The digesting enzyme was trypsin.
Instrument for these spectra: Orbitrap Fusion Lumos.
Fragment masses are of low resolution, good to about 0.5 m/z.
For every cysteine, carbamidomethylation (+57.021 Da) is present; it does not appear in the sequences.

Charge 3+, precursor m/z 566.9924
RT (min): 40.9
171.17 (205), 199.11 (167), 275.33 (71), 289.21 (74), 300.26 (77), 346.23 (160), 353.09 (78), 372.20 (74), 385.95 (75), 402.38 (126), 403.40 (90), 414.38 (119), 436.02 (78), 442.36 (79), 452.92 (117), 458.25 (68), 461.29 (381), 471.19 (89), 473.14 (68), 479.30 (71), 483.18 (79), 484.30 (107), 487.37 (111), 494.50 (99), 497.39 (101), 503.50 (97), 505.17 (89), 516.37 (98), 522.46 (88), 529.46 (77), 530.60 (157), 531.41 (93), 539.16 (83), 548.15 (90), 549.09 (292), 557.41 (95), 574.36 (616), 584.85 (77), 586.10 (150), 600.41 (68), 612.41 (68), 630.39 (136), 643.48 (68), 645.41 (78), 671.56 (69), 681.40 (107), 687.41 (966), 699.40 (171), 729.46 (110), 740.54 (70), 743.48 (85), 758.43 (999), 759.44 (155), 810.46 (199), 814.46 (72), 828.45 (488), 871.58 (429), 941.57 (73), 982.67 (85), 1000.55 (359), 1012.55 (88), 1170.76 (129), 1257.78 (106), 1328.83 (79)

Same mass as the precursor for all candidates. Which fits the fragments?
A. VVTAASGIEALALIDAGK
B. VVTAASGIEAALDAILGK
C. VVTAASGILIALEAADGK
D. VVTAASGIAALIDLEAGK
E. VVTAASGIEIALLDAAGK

The answer is VVTAASGIEIALLDAAGK, option E.

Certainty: 0.99
Marked peaks:
y8	758.43
y7	687.41
y6	574.36
b9	828.45
y9	871.58
y5	461.29
y10	1000.55
a2	171.17
b9-H2O	810.46
b8	699.40
b2	199.11
y4	346.23
y8 M+1	759.44
y12²⁺	586.10
y12	1170.76
b8-H2O	681.40
y13	1257.78
y11²⁺	557.41
b10²⁺	471.19
b11	1012.55
b5	442.36
y14	1328.83
b3	300.26
b6	529.46
b10	941.57
y3	275.33